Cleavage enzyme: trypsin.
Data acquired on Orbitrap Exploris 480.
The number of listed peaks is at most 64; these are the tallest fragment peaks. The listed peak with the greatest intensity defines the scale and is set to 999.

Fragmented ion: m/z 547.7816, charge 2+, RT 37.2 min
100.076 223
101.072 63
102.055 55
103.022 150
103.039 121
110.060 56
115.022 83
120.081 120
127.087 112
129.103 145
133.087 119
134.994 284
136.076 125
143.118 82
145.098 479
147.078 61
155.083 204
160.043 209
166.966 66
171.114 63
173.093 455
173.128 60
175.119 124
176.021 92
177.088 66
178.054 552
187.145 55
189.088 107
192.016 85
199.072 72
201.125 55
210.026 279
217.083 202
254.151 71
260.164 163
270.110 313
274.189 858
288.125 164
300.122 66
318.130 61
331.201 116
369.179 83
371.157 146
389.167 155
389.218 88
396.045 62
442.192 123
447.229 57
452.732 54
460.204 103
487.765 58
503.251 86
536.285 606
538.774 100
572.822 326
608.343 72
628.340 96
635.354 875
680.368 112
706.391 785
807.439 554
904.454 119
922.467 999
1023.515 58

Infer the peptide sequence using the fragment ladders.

Precursor (2+) at m/z 547.7816: neutral mass 1093.549 Da.

y series, read from the C-terminus, starting from water plus a proton (19.018):
y1 175.119: +156.101 = R
y2 274.189: +99.070 = V
y3 389.218: +115.029 = D
y4 536.285: +147.067 = F
y5 635.354: +99.069 = V
y6 706.391: +71.037 = A
y7 807.439: +101.048 = T
y8 922.467: +115.028 = D
y9 1023.515: +101.048 = T
Remaining mass between the last y ion and MH+: 71.04 = A

The b series is read from the N-terminus and starts from a proton (1.007):
b2 173.093: +172.086 = tentatively A + T, order unknown
b4 389.167: +216.074 = tentatively D + T, or E + S, order unknown
b5 460.204: +71.037 = A

The matching sequence is ATDTAVFDVR, which has a calculated mass of 1093.540 Da.

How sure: firm
Ion assignments: 922.467 is y(8), 635.354 is y(5), 274.189 is y(2), 706.391 is y(6), 536.285 is y(4), 807.439 is y(7), 145.098 is a(2), 173.093 is b(2), 270.110 is b(3)-H2O, 155.083 is b(2)-H2O, 217.083 is int. TD, 389.167 is b(4), 371.157 is b(4)-H2O, 175.119 is y(1), 442.192 is b(5)-H2O, 120.081 is F immonium, 904.454 is y(8)-H2O, 189.088 is int. TD-CO, 460.204 is b(5), 538.774 is parent-H2O++, 389.218 is y(3), 503.251 is y(9)-H2O++, 143.118 is int. AV-CO, 199.072 is int. TD-H2O, 300.122 is int. TDT-H2O, 171.114 is int. AV, 318.130 is int. TDT, 1023.515 is y(9), 452.732 is y(8)-H2O++